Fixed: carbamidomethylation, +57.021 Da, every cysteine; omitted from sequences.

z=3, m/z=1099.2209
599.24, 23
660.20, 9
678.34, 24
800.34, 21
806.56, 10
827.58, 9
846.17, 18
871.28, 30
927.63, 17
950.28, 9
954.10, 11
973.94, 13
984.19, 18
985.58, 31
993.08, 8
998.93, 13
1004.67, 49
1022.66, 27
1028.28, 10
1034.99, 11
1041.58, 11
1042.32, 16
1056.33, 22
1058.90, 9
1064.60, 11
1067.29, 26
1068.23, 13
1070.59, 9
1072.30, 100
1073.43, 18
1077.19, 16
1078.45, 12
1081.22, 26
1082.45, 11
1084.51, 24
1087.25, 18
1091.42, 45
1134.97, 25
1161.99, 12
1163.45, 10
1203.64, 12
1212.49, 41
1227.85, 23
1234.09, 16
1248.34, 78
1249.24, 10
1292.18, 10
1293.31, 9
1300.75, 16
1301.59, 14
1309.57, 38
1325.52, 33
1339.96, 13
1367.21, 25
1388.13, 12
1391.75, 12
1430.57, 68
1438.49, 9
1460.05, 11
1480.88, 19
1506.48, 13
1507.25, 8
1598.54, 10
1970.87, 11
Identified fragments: 599.24 (y4); 800.34 (y6 +SN); 871.28 (y7 +A); 1091.42 (y9 +GY); 1325.52 (y11 +YA); 1438.49 (y12 +I); 1041.58 (y19++); 1309.57 (y25++); 678.34 (b7); 1248.34 (b26++); 1292.18 (b27++ +S); 1430.57 (b29++ +NY); 1300.75 (y25-H2O++)
Possible sequences:
* IVAPTPVPAPVATSSPLSGDIYAGYASNYTCR (90%)
Mods: only the fixed ones
Precursor error: +5.4 ppm
Cleavages seen: 10 of 31
Source protein: Uncharacterized protein (Amuc_0435, B2UNG1)
Species: Akkermansia muciniphila

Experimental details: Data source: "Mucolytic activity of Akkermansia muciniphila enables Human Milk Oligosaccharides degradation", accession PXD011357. Sample organism: Akkermansia muciniphila ATCC BAA-835. The study asks whether Akkermansia muciniphila can grow on human milk and degrade human milk oligosaccharides using its mucin-degrading enzymes. Label-free proteomics compared cells grown in basal medium with purified mucin (15 h) against cells grown with 10% human milk (48 h), with 4 biological replicates each and each gel lane cut into three slices. The sample: strain: Muc T (ATCC BAA-835); material: cells; genotype: wild type; medium: basal medium with 0.5% purified mucin; time: 15 h. The sample was digested using trypsin. Spectra were acquired by CID fragmentation; the instrument was LTQ Orbitrap. Expect fragment mass errors of up to 0.5 m/z.